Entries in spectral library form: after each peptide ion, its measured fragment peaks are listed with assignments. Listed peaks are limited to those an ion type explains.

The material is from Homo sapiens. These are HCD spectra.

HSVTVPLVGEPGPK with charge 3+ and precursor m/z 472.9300
110.072	36	Imm-H
129.103	36	y1-H2O
130.087	8	y1-NH3
147.113	8	y1
169.133	3	int. VP-CO
173.128	4	int. VT-CO
183.114	3	int. VT-H2O
183.150	27	int. PL-CO
197.128	6	int. VP
201.123	6	int. VT
207.089	6	b2-H2O
211.144	20	int. PL
225.098	17	b2
226.156	7	y2-H2O
244.166	20	y2
301.188	8	y3
324.168	5	b3
398.241	100	y4
407.206	26	b4-H2O
425.214	7	b4
496.286	18	a5
506.272	41	b5-H2O
524.283	59	b5
584.304	50	y6
683.374	63	y7
716.407	6	b7-H2O
796.458	8	y8
Match probability: 90%

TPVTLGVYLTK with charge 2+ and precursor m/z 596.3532
129.102	36	y1-H2O
130.086	23	y1-NH3
136.076	15	Imm-Y
147.113	35	y1
169.133	25	int. PV-CO
171.113	33	a2
173.129	6	int. VT-CO
187.144	9	int. TL-CO
197.129	27	int. PV
199.108	45	b2
201.123	38	int. VT
215.139	17	int. TL
230.150	6	y2-H2O
248.161	23	y2
280.165	16	b3-H2O
298.176	62	b3
361.247	5	y3
381.213	23	b4-H2O
399.224	7	b4
494.301	22	b5-H2O
512.307	8	b5
524.308	23	y4
545.830	18	y10++
680.400	78	y6
793.482	54	y7
894.532	100	y8
993.599	41	y9
Match probability: 99%

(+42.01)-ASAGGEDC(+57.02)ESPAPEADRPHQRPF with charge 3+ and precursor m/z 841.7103
183.076	10	b2-H2O
201.086	13	b2
244.129	5	a3
254.113	21	b3-H2O
272.124	23	b3
329.146	19	b4
386.164	8	b5
469.257	19	y7++
675.335	31	y11++
759.385	100	y13++
802.901	82	y14++
858.921	12	y15-NH3++
867.418	33	y15++
937.510	8	y7
947.437	33	y16++
996.434	12	y17-NH3++
1004.944	73	y17++
1069.457	21	y18++
1097.990	40	y19++
1126.490	97	y20++
Match probability: 99%

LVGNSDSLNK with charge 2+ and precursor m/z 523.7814
129.104	8	y1-H2O
147.115	1	y1
185.167	89	a2
213.163	21	b2
244.132	2	y2-NH3
261.159	11	y2
270.184	2	b3
374.243	3	y3
461.276	11	y4
576.306	5	y5
663.339	9	y6
777.385	8	y7
816.396	4	y8-H2O
817.385	11	y8-NH3
834.407	100	y8
933.477	13	y9
Match probability: 99%